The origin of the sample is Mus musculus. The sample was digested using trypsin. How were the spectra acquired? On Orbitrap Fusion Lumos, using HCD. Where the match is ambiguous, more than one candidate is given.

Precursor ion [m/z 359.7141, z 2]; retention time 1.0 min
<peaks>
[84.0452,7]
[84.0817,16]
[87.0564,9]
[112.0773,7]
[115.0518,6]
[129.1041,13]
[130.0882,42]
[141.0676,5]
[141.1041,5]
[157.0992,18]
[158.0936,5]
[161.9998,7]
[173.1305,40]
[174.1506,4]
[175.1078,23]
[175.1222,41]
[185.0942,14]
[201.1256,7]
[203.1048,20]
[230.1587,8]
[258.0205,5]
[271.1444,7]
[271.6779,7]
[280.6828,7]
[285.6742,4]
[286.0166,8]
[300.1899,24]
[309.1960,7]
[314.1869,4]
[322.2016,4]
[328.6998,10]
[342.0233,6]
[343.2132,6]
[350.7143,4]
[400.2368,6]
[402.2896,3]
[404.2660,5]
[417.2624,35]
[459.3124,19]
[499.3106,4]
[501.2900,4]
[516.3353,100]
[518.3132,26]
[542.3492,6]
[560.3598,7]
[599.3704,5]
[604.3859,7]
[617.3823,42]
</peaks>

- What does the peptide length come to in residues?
  The peptide is 7 residues long.

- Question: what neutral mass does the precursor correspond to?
  717.414 Da, found by subtracting 1.00728 from the m/z and multiplying the difference by 2.

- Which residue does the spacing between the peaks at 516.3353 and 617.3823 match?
  The spacing comes out at 101.0470. That corresponds to threonine (T), residue mass 101.0477.

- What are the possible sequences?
  TTVGKGR
Conf.: high

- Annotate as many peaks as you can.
  y1 (175.1222), y4 (417.2624), y5 (516.3353), y6 (617.3823), y6++ (309.1960), b2 (203.1048), y1-NH3 (158.0936), y3-NH3 (343.2132), y4-NH3 (400.2368), y5-NH3 (499.3106), y6-H2O (599.3704), y6-H2O++ (300.1899), b2-H2O (185.0942), a2 (175.1078), prec-H2O++ (350.7143), int(VG-CO) (129.1041), int(VG) (157.0992), int(TV-CO) (173.1305), int(TV) (201.1256), imm K-NH3 (84.0817)

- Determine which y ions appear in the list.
  y1, y4, y5 and y6.

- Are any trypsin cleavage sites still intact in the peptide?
  1: after K5.

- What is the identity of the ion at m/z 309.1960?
  Identity of m/z 309.1960: y6++ - the last 6 residues (TVGKGR), charge 2+.